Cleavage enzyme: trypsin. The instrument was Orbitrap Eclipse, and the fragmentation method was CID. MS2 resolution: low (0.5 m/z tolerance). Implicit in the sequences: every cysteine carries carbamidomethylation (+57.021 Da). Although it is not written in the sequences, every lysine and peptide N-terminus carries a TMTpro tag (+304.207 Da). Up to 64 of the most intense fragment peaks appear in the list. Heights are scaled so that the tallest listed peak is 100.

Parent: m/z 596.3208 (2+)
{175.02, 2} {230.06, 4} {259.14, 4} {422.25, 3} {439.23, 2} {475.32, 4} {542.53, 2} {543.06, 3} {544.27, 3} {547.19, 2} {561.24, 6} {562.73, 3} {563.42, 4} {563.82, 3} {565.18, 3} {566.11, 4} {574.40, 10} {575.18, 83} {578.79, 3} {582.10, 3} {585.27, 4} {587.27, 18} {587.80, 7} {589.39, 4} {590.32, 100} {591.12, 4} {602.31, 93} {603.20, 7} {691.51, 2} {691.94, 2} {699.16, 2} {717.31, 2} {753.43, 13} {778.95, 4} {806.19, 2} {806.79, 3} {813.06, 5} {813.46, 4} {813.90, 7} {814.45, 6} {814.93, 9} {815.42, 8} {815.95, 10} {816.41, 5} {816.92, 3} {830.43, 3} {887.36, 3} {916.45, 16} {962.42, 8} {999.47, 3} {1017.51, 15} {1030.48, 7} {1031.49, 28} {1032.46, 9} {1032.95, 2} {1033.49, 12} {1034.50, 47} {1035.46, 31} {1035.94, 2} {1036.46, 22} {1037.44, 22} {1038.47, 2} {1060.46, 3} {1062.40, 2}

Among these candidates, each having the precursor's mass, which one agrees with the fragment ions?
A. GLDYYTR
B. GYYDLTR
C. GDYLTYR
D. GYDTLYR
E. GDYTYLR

Candidate A: GLDYYTR. b and y ions with a match: 10 for A, 4 for B, 5 for C, 3 for D and 3 for E.

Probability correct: 99%
Annotated peaks: y1 175.02, y3 439.23, y4 602.31, y5 717.31, y6 830.43, b2 475.32, b3 590.32, b4 753.43, b5 916.45, b6 1017.51, y2-17 259.14, y3-17 422.25, y4-17 585.27, y6-17 813.46, b6-18 999.47, parent-18^2 587.27, y4 13C 603.20